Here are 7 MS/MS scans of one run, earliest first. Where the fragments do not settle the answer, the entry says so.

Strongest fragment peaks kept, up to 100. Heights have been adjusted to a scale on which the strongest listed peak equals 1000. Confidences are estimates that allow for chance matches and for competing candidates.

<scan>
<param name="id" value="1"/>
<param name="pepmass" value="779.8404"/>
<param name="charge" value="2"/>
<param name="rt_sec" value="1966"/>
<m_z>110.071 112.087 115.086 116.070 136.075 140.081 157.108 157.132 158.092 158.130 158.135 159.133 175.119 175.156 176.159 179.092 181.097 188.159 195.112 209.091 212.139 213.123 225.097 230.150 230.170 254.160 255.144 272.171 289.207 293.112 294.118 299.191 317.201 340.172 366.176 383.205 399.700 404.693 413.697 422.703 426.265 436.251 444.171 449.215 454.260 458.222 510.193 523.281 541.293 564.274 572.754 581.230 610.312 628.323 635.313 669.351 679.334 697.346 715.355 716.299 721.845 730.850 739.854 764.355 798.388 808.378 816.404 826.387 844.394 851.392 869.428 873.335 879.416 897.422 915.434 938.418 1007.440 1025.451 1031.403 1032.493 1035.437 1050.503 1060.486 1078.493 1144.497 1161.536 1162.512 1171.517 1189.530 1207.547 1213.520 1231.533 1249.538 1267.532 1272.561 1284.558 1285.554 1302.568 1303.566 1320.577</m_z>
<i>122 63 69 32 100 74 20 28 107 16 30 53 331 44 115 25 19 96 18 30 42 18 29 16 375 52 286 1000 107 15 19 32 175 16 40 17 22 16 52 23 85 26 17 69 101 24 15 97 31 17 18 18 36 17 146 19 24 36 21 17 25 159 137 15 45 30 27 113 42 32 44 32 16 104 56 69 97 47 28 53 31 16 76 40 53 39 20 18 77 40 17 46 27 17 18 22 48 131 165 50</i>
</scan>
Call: (tmt)-SHS(ph)SSEAYEPR [probable, 85%] or (tmt)-SHSS(ph)SEAYEPR [unlikely, 5%]
Fragment ions for the first candidate: 110.071 is immonium H; 112.087 is immonium R-NH3; 136.075 is immonium Y; 157.108 is y1-H2O+; 158.092 is y1-NH3+; 175.119 is y1+; 230.170 is tag ion; 254.160 is y2-H2O+; 255.144 is y2-NH3+; 272.171 is y2+; 289.207 is a1+; 293.112 is YE internal; 317.201 is b1+; 383.205 is y3-H2O+; 413.697 is b6-H3PO4++; 426.265 is a2+; 436.251 is b2-H2O+; 449.215 is b7-H3PO4++; 454.260 is b2+; 523.281 is b3-H3PO4+; 564.274 is y4+; 572.754 is y10-H3PO4++; 610.312 is b4-H3PO4+; 635.313 is y5+; 697.346 is b5-H3PO4+; 730.850 is p-H3PO4++; 764.355 is y6+; 826.387 is b6-H3PO4+; 851.392 is y7+; 897.422 is b7-H3PO4+; 938.418 is y8+; 1007.440 is y9-H3PO4+; 1060.486 is b8-H3PO4+; 1144.497 is y10-H3PO4+; 1189.530 is b9-H3PO4+

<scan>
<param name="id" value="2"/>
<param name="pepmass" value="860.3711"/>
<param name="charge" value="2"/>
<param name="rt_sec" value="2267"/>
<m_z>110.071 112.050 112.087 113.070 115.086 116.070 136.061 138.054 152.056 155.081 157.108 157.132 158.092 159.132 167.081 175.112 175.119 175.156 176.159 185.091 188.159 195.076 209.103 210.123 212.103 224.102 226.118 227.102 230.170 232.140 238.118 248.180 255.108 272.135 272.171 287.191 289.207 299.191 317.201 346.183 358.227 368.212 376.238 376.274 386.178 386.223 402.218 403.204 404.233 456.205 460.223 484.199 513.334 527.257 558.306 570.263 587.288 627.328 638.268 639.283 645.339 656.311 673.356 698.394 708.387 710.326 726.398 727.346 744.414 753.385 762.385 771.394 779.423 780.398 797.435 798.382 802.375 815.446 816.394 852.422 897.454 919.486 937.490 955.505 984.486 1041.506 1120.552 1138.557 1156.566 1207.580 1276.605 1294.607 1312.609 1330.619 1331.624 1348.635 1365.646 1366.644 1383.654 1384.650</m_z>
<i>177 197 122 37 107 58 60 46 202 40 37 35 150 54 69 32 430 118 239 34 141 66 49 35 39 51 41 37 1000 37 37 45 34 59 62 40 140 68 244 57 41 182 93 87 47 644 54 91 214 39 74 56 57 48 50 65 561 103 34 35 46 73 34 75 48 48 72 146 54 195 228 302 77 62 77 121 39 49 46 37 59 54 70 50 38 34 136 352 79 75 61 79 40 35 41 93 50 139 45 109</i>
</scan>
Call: (tmt)-SS(ph)PGSVAAS(ph)PSGGGGR [confident, 98%]
Fragment ions: 112.087 is immonium R-NH3; 157.108 is y1-H2O+; 158.092 is y1-NH3+; 175.119 is y1+; 230.170 is tag ion; 232.140 is y2+; 272.135 is y3-NH3+; 289.207 is a1+; 317.201 is b1+; 346.183 is y4+; 386.178 is y5-NH3+; 386.223 is b2-H3PO4+; 403.204 is y5+; 456.205 is a2+; 484.199 is b2+; 570.263 is y7-NH3+; 587.288 is y7+; 627.328 is b5-H3PO4+; 638.268 is b4+; 656.311 is y8-H3PO4+; 726.398 is b6-H3PO4+; 727.346 is y9-H3PO4+; 797.435 is b7-H3PO4+; 798.382 is y10-H3PO4+; 897.454 is y11-H3PO4+; 984.486 is y12-H3PO4+; 1041.506 is y13-H3PO4+; 1138.557 is y14-H3PO4+

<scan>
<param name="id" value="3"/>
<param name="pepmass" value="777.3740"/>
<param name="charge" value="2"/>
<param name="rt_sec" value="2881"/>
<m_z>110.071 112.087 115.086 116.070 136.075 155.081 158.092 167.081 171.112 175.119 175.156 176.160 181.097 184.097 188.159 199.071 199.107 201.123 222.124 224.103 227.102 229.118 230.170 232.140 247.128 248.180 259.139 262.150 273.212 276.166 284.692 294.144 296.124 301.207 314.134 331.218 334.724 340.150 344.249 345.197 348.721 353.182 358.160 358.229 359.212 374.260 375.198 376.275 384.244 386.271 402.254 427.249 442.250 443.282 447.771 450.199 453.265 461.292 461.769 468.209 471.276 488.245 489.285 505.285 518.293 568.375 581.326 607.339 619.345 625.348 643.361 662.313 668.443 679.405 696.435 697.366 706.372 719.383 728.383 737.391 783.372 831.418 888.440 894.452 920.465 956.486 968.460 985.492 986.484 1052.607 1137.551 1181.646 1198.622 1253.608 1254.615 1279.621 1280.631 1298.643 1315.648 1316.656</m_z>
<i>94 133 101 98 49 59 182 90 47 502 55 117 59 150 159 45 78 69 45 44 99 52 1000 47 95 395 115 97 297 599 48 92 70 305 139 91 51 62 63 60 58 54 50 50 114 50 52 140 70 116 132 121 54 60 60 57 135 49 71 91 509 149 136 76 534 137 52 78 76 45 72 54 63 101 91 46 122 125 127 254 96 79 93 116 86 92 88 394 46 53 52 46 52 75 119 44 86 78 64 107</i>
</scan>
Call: (tmt)-ATS(ph)PGPTDLETR [confident, 99%]
Fragment ions: 112.087 is immonium R-NH3; 158.092 is y1-NH3+; 175.119 is y1+; 230.170 is tag ion; 259.139 is y2-NH3+; 273.212 is a1+; 276.166 is y2+; 296.124 is PTD-H2O internal; 301.207 is b1+; 314.134 is PTD internal; 340.150 is DLE-H2O internal; 353.182 is PGPT internal; 358.160 is DLE internal; 374.260 is a2+; 384.244 is b2-H2O+; 402.254 is b2+; 468.209 is PGPTD internal; 471.276 is b3-H3PO4+; 518.293 is y4+; 625.348 is b5-H3PO4+; 728.383 is p-H3PO4++; 831.418 is y7+; 888.440 is y8+; 968.460 is y9-NH3+; 985.492 is y9+

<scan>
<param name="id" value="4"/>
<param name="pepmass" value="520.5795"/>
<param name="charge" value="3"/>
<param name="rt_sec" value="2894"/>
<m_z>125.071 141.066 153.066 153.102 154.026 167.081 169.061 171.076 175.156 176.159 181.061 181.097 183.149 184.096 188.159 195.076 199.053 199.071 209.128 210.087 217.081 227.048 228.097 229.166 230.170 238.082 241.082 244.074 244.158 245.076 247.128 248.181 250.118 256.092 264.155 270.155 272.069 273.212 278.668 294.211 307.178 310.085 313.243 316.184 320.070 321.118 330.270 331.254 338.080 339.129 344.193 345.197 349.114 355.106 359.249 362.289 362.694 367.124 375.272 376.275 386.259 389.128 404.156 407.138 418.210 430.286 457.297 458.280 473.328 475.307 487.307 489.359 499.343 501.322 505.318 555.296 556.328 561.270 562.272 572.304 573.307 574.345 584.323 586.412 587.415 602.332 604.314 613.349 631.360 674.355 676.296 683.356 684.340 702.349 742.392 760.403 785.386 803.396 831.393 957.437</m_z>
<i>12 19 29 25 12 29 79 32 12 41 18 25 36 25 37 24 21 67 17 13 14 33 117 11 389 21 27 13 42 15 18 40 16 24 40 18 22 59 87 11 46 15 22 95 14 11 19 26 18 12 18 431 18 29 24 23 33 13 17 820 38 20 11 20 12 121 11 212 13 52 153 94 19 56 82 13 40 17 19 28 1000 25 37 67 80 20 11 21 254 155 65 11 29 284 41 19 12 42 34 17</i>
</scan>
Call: (tmt)-DLDEEGS(ph)EK(tmt) [confident, 99%]
Fragment ions: 217.081 is DE-CO internal; 230.170 is tag ion; 244.158 is y2-H2O++; 245.076 is DE internal; 316.184 is y4-H3PO4++; 345.197 is b1+; 359.249 is y1-NH3+; 376.275 is y1+; 430.286 is a2+; 458.280 is b2+; 487.307 is y2-H2O+; 505.318 is y2+; 555.296 is b3-H2O+; 573.307 is b3+; 574.345 is y3-H3PO4+; 631.360 is y4-H3PO4+; 674.355 is a4+; 684.340 is b4-H2O+; 702.349 is b4+; 760.403 is y5-H3PO4+; 803.396 is a5+; 831.393 is b5+; 957.437 is b7-H3PO4+

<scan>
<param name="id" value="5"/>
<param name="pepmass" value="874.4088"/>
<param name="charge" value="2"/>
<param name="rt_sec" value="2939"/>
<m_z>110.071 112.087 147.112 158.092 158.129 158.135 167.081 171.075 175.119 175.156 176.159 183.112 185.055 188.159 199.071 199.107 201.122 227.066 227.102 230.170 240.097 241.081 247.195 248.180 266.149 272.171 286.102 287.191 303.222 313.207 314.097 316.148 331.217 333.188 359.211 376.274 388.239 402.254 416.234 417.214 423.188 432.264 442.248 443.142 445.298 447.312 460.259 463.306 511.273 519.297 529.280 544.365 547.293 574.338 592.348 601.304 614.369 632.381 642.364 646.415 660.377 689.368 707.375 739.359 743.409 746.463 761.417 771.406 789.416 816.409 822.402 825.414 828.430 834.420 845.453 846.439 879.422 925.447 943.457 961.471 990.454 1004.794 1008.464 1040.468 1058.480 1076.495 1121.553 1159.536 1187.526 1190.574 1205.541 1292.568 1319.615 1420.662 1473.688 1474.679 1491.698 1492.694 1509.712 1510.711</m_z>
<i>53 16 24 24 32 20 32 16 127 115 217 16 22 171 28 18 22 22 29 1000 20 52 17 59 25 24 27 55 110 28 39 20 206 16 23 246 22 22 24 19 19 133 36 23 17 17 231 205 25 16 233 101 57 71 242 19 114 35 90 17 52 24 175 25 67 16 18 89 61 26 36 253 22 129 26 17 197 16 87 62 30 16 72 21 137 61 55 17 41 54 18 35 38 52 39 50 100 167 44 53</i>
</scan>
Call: (tmt)-TES(ph)LEGDDESK(tmt) [confident, 99%]
Fragment ions: 230.170 is tag ion; 303.222 is a1+; 331.217 is b1+; 376.274 is y1+; 432.264 is a2+; 442.248 is b2-H2O+; 445.298 is y2-H2O+; 460.259 is b2+; 463.306 is y2+; 529.280 is b3-H3PO4+; 574.338 is y3-H2O+; 592.348 is y3+; 642.364 is b4-H3PO4+; 689.368 is y4-H2O+; 707.375 is y4+; 771.406 is b5-H3PO4+; 822.402 is y5+; 825.414 is p-H3PO4++; 828.430 is b6-H3PO4+; 879.422 is y6+; 943.457 is b7-H3PO4+; 990.454 is y7-H2O+; 1008.464 is y7+; 1058.480 is b8-H3PO4+; 1121.553 is y8+; 1187.526 is b9-H3PO4+; 1190.574 is y9-H3PO4+; 1319.615 is y10-H3PO4+

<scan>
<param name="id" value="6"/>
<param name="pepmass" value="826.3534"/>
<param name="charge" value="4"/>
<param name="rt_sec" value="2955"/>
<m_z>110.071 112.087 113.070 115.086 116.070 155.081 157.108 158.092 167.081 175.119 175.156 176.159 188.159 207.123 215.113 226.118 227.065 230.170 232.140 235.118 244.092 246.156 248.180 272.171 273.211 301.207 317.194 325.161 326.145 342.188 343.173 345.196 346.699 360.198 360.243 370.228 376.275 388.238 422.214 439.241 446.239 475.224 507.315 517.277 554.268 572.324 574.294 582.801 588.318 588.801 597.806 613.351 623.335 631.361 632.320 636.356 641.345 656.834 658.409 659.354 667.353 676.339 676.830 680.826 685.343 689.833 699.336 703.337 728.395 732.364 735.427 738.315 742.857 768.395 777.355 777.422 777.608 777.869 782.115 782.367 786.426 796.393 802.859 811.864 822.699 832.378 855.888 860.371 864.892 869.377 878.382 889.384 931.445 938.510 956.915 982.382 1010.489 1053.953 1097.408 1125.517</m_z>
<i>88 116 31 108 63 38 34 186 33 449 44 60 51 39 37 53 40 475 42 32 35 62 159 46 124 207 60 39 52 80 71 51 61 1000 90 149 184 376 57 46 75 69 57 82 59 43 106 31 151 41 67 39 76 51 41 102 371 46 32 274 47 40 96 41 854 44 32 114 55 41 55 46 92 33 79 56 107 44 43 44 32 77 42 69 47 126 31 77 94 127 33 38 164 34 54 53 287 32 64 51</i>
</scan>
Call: (tmt)-ASPSS(ph)PGRQDS(ph)DEDDGPQRVEEVDQGR [confident, 98%]
Fragment ions: 112.087 is immonium R-NH3; 155.081 is PG internal; 157.108 is y1-H2O+; 158.092 is y1-NH3+; 175.119 is y1+; 215.113 is y2-NH3+; 226.118 is PQ internal; 230.170 is tag ion; 232.140 is y2+; 244.092 is QD internal; 273.211 is a1+; 301.207 is b1+; 342.188 is y3-H2O+; 343.173 is y3-NH3+; 360.198 is y3+; 360.243 is a2+; 370.228 is b2-H2O+; 388.238 is b2+; 439.241 is PGRQ internal; 475.224 is y4+; 554.268 is PGRQD internal; 572.324 is b4+; 574.294 is y5+; 597.806 is b10-H3PO4++; 641.345 is b5-H3PO4+; 656.834 is y11++; 676.339 is y12-H2O++; 676.830 is y12-NH3++; 685.343 is y12++; 703.337 is y6+; 742.857 is y13++; 832.378 is y7+; 855.888 is y15-H2O++; 864.892 is y15++; 931.445 is y8+; 956.915 is y17-H3PO4++

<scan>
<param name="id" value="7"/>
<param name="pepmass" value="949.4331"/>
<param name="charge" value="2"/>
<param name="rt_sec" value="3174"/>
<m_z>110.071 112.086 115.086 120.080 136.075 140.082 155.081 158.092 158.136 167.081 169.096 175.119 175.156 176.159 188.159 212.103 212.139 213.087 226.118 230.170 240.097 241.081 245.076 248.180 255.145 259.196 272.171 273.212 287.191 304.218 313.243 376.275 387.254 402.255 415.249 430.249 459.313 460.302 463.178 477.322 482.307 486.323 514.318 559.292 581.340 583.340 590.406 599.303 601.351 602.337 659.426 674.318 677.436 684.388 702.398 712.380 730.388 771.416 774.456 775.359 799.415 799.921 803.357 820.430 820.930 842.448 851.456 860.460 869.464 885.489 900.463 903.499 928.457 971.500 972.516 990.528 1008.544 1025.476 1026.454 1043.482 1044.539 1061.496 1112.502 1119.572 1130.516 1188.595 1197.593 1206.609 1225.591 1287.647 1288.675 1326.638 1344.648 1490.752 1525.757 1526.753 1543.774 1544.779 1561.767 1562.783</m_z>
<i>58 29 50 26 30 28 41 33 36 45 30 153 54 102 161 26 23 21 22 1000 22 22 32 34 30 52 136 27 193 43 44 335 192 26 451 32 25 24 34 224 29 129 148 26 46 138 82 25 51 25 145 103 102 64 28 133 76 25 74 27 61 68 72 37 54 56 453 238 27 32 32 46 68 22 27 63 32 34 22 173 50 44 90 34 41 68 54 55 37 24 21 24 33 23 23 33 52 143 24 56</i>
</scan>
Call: (tmt)-GQVS(ph)ESEDS(ph)ITK(tmt) [possible, 60%] or (tmt)-GQVSES(ph)EDS(ph)ITK(tmt) [possible, 40%]
Fragment ions for the first candidate: 230.170 is tag ion; 259.196 is a1+; 287.191 is b1+; 376.275 is y1+; 387.254 is a2+; 415.249 is b2+; 459.313 is y2-H2O+; 477.322 is y2+; 486.323 is a3+; 514.318 is b3+; 583.340 is b4-H3PO4+; 590.406 is y3+; 659.426 is y4-H3PO4+; 712.380 is b5-H3PO4+; 774.456 is y5-H3PO4+; 799.415 is b6-H3PO4+; 903.499 is y6-H3PO4+; 928.457 is b7-H3PO4+; 990.528 is y7-H3PO4+; 1043.482 is b8-H3PO4+; 1119.572 is y8-H3PO4+

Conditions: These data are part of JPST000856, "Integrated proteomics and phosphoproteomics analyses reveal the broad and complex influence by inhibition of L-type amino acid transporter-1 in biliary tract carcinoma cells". Sample source (organism): Homo sapiens. Experimental condition: strain: KKU-100; material: biliary tract cancer cells; extract: IMAC phosphopeptide enrichment. For digestion, trypsin was used. Acquisition instrument: Q Exactive.